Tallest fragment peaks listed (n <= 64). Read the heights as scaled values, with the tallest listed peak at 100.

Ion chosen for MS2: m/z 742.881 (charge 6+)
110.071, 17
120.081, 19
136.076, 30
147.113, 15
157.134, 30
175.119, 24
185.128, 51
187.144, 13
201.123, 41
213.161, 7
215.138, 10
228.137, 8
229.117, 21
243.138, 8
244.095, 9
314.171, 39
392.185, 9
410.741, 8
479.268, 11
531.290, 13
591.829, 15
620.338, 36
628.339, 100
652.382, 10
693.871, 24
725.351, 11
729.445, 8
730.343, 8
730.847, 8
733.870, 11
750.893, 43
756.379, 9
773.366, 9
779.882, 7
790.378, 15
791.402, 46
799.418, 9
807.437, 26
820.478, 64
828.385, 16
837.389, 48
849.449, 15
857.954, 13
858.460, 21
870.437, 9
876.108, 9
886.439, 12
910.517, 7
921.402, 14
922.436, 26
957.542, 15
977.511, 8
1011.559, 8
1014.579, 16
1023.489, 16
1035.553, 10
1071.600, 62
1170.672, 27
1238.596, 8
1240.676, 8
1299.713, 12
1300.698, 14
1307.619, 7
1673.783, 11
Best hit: ETAHWKPPPWNDVDPPKDTLVSNLTLNFGPQHPAAHGVLR, good
Molecular formula: C203H303N57O57; Monoisotopic mass: 4451.2563 Da; Protein match: NADH dehydrogenase [ubiquinone] iron-sulfur protein 2, mitochondrial (NDUFS2, P17694); Residues: 57-96; Taxon: Bos taurus; Measured neutral mass: 4451.242 Da; Stretches of unproven order: E1-D12, P15-L24, P30-Q31, P33-A34, A35-L39
Interpreted peaks:
- 110.071: imm H
- 120.081: imm F
- 175.119: y1
- 410.741: y8^2+
- 479.268: y9^2+
- 591.829: y11^2+
- 620.338: y12^2+
- 652.382: y6
- 693.871: y13^2+
- 730.343: b12^2+
- 730.847: b12^2+ isotope
- 750.893: y14^2+
- 779.882: b13^2+
- 807.437: y15^2+
- 820.478: y8
- 828.385: b14-18^2+
- 837.389: b14^2+
- 849.449: y16-17^2+
- 857.954: y16^2+
- 858.460: y16^2+ isotope
- 957.542: y9
- 1673.783: b14
Likely interfering peptide: ALEVGGDLQLELVK, charge 2, m/z 742.42; its peaks: y1 147.113, b2 185.128, b3 314.171, y6 729.445, y9 1014.579, y10 1071.600, y11 1170.672, y12 1299.713

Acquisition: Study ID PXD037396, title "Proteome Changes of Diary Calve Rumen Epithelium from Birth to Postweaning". The biological material was derived from Bos taurus. Conditions of this sample: strain: Holstein; material: rumen epithelium. The enzyme used for digestion was trypsin. MS instrument: Q Exactive HF | fragmentation: HCD.